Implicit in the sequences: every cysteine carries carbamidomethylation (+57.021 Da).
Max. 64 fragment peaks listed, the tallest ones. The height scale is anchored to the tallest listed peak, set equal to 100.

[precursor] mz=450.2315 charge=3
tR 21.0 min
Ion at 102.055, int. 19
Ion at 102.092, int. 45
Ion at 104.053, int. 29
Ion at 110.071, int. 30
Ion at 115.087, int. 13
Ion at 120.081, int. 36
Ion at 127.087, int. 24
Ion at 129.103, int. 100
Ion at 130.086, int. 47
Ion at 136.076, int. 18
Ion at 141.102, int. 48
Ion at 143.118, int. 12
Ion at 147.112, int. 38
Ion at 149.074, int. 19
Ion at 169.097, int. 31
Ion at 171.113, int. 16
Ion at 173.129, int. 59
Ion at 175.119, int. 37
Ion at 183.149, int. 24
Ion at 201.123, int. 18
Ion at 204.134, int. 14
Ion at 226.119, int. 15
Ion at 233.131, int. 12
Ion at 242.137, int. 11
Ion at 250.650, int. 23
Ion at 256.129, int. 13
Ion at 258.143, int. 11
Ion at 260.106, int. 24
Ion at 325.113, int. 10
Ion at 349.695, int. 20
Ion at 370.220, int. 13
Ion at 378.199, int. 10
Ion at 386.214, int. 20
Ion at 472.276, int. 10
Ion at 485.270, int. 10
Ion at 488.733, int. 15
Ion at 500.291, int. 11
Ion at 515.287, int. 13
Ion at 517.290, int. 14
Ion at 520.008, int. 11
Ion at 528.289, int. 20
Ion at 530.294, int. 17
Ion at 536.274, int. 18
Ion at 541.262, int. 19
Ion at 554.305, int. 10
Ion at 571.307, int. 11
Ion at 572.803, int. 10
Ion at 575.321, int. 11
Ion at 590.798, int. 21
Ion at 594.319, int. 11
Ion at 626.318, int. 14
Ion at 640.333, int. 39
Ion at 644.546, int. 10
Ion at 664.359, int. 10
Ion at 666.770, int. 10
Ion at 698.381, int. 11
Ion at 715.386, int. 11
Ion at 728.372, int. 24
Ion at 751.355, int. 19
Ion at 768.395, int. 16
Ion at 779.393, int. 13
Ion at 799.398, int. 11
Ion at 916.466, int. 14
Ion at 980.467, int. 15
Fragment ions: 102.055 is Imm-E; 104.053 is Imm-M; 129.103 is y1-18; 130.086 is y1-17; 141.102 is a2; 147.112 is y1; 169.097 is b2; 256.129 is b3; 258.143 is y2-18; 472.276 is y4-64; 536.274 is y4; 590.798 is y10^2+; 594.319 is y11-64^2+; 626.318 is y11^2+; 779.393 is y6; 980.467 is y8
Rank 1: PASLSNDKLM(ox)EK
Match confidence: 0.99
Modified residues: oxidation on M10
Formula: C56H97N15O21S
Theoretical neutral mass: 1347.6704 Da
Precursor mass error: +1.7 ppm
Share of listed intensity explained: 33%
Backbone bonds with an ion: 7 of 11
Taxon: Homo sapiens
Stretches of unproven order: S5-N6, D7-K8, L9-E11

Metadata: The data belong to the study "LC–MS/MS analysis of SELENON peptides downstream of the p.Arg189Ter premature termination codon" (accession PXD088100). Species sampled: Homo sapiens. Recorded for this sample: strain: HEK293; material: cultured cells; genotype: expressing SELENON R189* nonsense variant (FLAG-tagged); treatment: sodium selenite; dose: 1 µM; extract: whole-cell lysate, gel-separated. Cleaved with trypsin. The spectra come from Q Exactive, and fragmentation was by HCD.